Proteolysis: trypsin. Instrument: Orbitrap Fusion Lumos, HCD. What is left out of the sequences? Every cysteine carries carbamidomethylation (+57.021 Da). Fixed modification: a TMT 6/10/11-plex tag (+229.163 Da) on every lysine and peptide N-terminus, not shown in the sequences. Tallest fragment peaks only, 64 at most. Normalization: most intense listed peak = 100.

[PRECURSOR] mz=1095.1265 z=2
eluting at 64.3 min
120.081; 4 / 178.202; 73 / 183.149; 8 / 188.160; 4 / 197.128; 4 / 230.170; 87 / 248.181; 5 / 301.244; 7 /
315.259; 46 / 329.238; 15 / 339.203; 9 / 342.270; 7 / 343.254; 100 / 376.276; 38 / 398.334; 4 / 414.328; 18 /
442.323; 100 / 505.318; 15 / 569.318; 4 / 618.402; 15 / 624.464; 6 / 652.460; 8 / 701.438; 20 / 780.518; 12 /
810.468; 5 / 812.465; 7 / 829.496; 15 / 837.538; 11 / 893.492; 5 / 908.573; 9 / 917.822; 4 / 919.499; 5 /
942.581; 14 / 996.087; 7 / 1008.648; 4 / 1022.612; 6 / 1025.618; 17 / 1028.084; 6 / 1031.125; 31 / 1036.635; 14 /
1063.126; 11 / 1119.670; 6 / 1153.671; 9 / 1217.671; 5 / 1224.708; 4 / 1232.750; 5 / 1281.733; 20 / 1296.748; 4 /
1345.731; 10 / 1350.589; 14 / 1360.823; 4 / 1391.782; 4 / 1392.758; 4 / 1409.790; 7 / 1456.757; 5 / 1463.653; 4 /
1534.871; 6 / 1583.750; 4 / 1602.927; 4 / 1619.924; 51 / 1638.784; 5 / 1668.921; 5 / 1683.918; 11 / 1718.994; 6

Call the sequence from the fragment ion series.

From precursor m/z 1095.1265 and charge 2+, the neutral mass comes to 2188.238 Da.

The y series is read from the C-terminus and starts from water plus a proton (19.018):
y1 376.276: +357.258 = K(+229.16)
y2 505.318: +129.042 = E
y3 618.402: +113.084 = L/I
y5 893.492: +275.090 = a mass that would fit M(+15.99) + Q
Step from the last y ion to MH+: 1295.75 = an unresolved gap

b ladder, read from the N-terminal end, beginning with a proton (1.007):
b1 343.254: +342.247 = L/I with the terminal +229.16
b2 442.323: +99.069 = V
b4 652.460: +210.137 = a mass that would fit L/I + P
b5 780.518: +128.058 = Q
b6 837.538: +57.020 = G
b7 908.573: +71.035 = A
b8 1036.635: +128.062 = Q
b10 1296.748: +260.113 = a mass that would fit L/I + M(+15.99), or P + Y

What the steps support is LV<210.137>QGAQ<260.113><275.090>LEK; they leave the rest open. L = Leu or Ile.

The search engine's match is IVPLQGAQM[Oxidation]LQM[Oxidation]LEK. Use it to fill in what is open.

PL weighs 210.137, for the gap of 210.137.
M[Oxidation]L weighs 260.119, for the gap of 260.113.
QM[Oxidation] weighs 275.094, for the gap of 275.090.
Total: 2188.237 Da calculated, 2188.238 Da from the precursor.

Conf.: 99%
Fragment annotation:
343.254	b1
442.323	b2
230.170	intact tag
315.259	a1
376.276	y1
701.438	y4-CH4SO
414.328	a2
829.496	y5-CH4SO
505.318	y2
618.402	y3
1036.635	b8
942.581	y6-CH4SO
780.518	b5
837.538	b6
1063.126	p-CH4SO++
1683.918	y13-CH4SO
1345.731	y10-CH4SO
908.573	b7
339.203	int PLQ
652.460	b4
624.464	a4
1119.670	b9-CH4SO
893.492	y5
1232.750	b10-CH4SO
1217.671	y8-CH4SO
1296.748	b10
197.128	int VP